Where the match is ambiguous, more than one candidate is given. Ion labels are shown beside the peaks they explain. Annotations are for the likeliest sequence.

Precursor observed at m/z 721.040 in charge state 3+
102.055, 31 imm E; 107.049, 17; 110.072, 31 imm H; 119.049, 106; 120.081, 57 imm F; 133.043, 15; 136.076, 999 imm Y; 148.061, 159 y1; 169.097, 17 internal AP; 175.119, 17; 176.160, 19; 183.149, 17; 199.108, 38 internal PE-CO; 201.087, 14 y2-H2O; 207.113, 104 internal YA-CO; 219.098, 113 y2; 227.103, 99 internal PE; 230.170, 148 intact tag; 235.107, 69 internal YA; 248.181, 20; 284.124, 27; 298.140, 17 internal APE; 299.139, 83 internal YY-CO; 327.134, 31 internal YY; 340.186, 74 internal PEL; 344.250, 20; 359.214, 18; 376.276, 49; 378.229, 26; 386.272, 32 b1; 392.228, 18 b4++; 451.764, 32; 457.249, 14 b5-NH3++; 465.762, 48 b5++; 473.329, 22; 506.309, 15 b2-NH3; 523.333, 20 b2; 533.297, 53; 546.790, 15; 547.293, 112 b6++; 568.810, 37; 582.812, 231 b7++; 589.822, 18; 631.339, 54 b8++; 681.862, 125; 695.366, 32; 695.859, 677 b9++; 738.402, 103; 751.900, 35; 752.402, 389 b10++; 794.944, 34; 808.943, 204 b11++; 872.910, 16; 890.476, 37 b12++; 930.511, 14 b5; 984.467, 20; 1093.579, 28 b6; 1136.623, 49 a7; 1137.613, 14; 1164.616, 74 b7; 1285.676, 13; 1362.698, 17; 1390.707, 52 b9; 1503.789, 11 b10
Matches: {"(tmt)-RHPYFYAPELLYYAE": "secure, 99%"}
Formula: C103[13C]4H146N21[15N]O26
Share of listed intensity explained: 82%
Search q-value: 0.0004
Source protein: Albumin (ALB, P49064)
Location: 169-183
Observed mass: 2160.098 Da
Termini: one end was not made by the enzyme
Order taken from the database: P3-Y4

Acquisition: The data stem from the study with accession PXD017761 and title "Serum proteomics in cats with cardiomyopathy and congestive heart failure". organism=Felis catus. The study looks for serum protein biomarkers of feline primary cardiomyopathy with congestive heart failure. Serum from cats with cardiomyopathy and congestive heart failure, cats with asymptomatic cardiomyopathy and healthy cats was compared by TMT-based quantitative proteomics. Each run is a TMT sixplex pool of five samples plus a pooled internal standard. Sample conditions: material: serum. The peptides come from proteins digested with trypsin. The instrument in this experiment was Q Exactive.